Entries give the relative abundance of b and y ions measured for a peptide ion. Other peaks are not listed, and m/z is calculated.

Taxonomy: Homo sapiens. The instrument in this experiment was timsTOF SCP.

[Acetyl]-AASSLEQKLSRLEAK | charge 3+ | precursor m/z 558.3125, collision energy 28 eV
272.12;453 b3
347.19;256 y3
429.22;941 b8++
536.83;546 y9++
601.35;674 y10++
657.89;593 y11++
701.41;697 y12++
703.41;999 y6
728.39;511 b13++
744.92;662 y13++
780.44;616 y14++
816.49;709 y7
944.59;558 y8

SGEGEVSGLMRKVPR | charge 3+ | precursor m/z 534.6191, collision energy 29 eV
272.17;586 y2
274.10;388 b3
450.28;702 y7++
460.17;801 b5
478.79;834 y8++
499.34;248 y4
522.31;850 y9++
571.84;636 y10++
636.37;487 y11++
664.88;999 y12++
729.40;371 y13++
757.91;603 y14++

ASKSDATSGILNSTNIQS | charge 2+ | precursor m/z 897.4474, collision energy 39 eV
234.11;839 y2
347.19;999 y3
374.20;426 b4
461.24;826 y4
489.23;599 b5
560.27;293 b6
763.36;266 y7
805.37;133 b9
918.45;546 b10
1031.54;453 b11
1234.63;519 y12

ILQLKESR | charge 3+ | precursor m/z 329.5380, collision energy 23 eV
262.15;819 y2
380.72;615 y6++
391.19;922 y3
437.26;653 y7++
519.29;730 y4
632.37;999 y5
760.43;589 y6

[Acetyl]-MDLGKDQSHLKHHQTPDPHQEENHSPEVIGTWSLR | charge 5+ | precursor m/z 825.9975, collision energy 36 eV
281.16;177 y4++
288.20;163 y2
289.09;210 b2
375.24;275 y3
402.17;210 b3
416.74;129 y7++
459.19;65 b4
527.73;239 b9++
561.31;247 y4
579.32;732 y10++
584.28;210 b10++
587.29;53 b5
622.84;163 y11++
648.32;194 b11++
662.36;298 y5
702.31;168 b6
716.85;222 b12++
719.38;999 y6
748.39;185 y13++
785.38;182 b13++
830.37;152 b7
832.47;399 y7
849.41;132 b14++
877.43;227 y15++
899.94;53 b15++
917.40;25 b8
931.54;123 y8
941.46;180 y16++
1005.98;600 b17++
1009.99;123 y17++
1054.46;182 b9
1054.50;104 b18++
1058.51;160 y18++
1060.58;138 y9
1157.63;168 y10
1164.55;56 y20++
1244.66;132 y11

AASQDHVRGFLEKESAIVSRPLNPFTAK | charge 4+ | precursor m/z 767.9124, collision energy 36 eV
218.15;557 y2
230.11;999 b3
319.20;360 y3
433.22;279 b8++
461.73;319 b9++
473.20;467 b5
535.26;663 b10++
563.32;639 y5
591.80;745 b11++
610.26;352 b6
615.35;410 y11++
656.33;328 b12++
671.90;540 y12++
677.36;720 y6
707.41;475 y13++
709.33;442 b7
720.37;778 b13++
750.93;761 y14++
784.89;467 b14++
790.45;352 y7
815.45;500 y15++
828.41;598 b15++
863.93;82 b16++
865.43;410 b8
879.50;377 y16++
887.50;434 y8
920.47;712 b17++
944.02;467 y17++
1091.57;459 b20++
1182.60;295 b11

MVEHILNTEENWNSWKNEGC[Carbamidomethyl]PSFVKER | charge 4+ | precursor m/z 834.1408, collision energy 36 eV
304.16;554 y2
431.74;797 y7++
432.26;398 y3
469.74;864 b8++
497.22;716 b4
511.76;729 y8++
531.32;614 y4
534.26;446 b9++
610.30;999 b5
678.39;391 y5
723.39;425 b6
725.86;331 y12++
748.85;432 b12++
765.43;594 y6
837.43;216 b7
849.38;533 b14++
862.41;439 y14++
862.48;304 y7
919.44;479 y15++
938.48;290 b8
1012.48;324 y16++
1067.52;283 b9
1196.56;310 b10

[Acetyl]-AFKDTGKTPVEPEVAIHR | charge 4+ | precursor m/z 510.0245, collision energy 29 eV
213.13;94 y3++
248.65;86 y4++
298.19;82 y5++
312.18;330 y2
389.22;111 b3
411.24;178 y7++
425.26;493 y3
446.23;105 b8++
475.76;117 y8++
494.76;94 b9++
496.30;999 y4
504.25;235 b4
525.29;75 y9++
544.29;83 b10++
573.82;195 y10++
595.37;473 y5
605.29;63 b5
608.81;359 b11++
624.34;131 y11++
657.34;94 b12++
662.31;119 b6
688.39;50 y12++
721.86;100 b13++
724.41;87 y6
790.41;168 b7
821.46;343 y7
863.46;50 b16++
891.46;145 b8
950.51;151 y8
988.51;77 b9
1087.58;28 b10
1146.63;33 y10
1442.72;16 b13

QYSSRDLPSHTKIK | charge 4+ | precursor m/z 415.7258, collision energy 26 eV
313.70;966 y5++
388.29;834 y3
405.75;889 y7++
462.29;373 y8++
489.34;999 y4
626.40;823 y5
713.43;516 y6
810.48;428 y7